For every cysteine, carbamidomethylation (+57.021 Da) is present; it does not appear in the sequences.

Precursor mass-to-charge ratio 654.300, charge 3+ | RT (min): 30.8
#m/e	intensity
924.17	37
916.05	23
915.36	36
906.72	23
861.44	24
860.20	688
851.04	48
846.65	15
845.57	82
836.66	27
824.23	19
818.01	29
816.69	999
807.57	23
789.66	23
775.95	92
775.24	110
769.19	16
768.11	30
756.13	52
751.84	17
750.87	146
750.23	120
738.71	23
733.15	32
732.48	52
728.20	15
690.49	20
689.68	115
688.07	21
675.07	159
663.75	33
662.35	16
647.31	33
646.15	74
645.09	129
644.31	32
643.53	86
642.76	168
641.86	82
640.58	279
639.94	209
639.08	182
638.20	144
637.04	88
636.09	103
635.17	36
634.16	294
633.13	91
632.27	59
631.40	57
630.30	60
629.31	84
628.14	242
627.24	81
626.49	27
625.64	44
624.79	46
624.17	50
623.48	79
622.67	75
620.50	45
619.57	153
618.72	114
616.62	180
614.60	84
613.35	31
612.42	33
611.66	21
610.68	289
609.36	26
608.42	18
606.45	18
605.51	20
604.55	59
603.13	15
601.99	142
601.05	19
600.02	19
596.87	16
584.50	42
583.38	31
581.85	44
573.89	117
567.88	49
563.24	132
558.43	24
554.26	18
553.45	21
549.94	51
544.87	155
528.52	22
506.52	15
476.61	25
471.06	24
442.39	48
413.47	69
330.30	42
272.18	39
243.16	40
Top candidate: [Carbamyl]-AQSPCFGDDDPAKKEPR
Estimated probability: 0.80
Could also be: something else - 0.20
Ion assignments: b2+ 243.16, y2+ 272.18, y14+++ 544.87, y15+++ 573.89, y11++ 614.60, y14++ 816.69, b15++ 845.57, y15++ 860.20

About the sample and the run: Sample source (organism): Mus musculus. Protein digestion was performed with trypsin. Spectra were acquired by CID fragmentation; the instrument was Orbitrap Fusion ETD. Fragment tolerance: 0.5 m/z.